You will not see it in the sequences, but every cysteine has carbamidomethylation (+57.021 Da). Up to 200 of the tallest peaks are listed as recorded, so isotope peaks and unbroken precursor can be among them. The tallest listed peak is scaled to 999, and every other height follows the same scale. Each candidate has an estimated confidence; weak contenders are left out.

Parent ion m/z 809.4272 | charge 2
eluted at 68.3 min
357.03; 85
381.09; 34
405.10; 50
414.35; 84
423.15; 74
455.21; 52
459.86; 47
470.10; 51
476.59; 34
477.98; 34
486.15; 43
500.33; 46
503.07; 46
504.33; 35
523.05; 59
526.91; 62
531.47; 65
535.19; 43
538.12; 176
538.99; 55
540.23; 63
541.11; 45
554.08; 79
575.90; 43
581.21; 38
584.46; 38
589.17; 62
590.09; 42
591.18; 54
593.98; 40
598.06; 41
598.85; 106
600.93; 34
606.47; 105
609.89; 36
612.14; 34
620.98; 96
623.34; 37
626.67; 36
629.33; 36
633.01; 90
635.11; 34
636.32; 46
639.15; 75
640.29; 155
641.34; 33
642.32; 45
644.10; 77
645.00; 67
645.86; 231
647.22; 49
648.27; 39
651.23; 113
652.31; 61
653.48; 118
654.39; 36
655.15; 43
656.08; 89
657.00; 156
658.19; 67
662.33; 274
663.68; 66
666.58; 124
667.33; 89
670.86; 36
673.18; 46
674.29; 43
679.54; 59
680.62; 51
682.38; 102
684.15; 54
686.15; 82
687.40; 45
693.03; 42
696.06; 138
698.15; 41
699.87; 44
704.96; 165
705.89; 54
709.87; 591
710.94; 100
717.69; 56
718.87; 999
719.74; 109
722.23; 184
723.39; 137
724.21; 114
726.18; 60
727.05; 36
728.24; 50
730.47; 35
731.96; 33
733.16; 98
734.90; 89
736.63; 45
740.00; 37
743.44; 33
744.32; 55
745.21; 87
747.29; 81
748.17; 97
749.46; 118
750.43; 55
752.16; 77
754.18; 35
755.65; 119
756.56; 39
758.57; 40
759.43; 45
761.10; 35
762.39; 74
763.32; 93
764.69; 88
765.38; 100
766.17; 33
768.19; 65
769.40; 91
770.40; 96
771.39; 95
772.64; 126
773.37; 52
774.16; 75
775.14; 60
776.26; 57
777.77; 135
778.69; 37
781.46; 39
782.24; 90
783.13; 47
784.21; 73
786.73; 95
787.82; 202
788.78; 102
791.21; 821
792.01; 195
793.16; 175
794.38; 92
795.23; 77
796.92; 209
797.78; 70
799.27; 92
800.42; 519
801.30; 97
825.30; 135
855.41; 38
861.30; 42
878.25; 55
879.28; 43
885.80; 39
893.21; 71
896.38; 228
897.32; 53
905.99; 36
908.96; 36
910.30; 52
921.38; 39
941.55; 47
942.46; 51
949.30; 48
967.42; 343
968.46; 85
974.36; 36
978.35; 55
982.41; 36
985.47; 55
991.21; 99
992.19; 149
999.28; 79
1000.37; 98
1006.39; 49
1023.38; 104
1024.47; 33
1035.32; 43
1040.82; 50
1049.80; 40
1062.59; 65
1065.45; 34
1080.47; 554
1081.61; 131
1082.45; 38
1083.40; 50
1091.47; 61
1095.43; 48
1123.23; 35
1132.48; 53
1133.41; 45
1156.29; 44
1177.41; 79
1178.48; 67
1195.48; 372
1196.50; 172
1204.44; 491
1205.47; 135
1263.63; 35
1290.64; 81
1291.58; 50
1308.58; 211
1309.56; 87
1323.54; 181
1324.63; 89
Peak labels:
423.15 → y3
538.12 → y4
651.23 → y5
722.23 → y6
921.38 → y8
978.35 → y9
1204.44 → y11
640.29 → b6
825.30 → b8
896.38 → b9
967.42 → b10
1080.47 → b11
1195.48 → b12
1323.54 → b13
718.87 → b14^2
800.42 → precursor-H2O^2
538.99 → y4 iso1
641.34 → b6 iso1
652.31 → y5 iso1
897.32 → b9 iso1
968.46 → b10 iso1
1081.61 → b11 iso1
1196.50 → b12 iso1
1205.47 → y11 iso1
1324.63 → b13 iso1
Peptide call: ATLKPEGQAALDQLY, almost certain
Modifications: none | Chemical formula: C72H116N18O24 | Explained intensity: 29% | Cleavages seen: 10 of 14 | Protein's organism: Escherichia coli | Peptide ends: one end was not made by the enzyme | Order not shown by the fragments: A1-K4, P5-E6

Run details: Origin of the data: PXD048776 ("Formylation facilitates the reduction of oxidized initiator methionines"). Sample origin: Escherichia coli. Sample conditions: method: C18 nanoLC, Orbitrap Fusion Lumos, positive mode, DDA CID. Protease used: trypsin. Tandem mass spectra were obtained by CID. Fragment masses are of low resolution, good to about 0.5 m/z.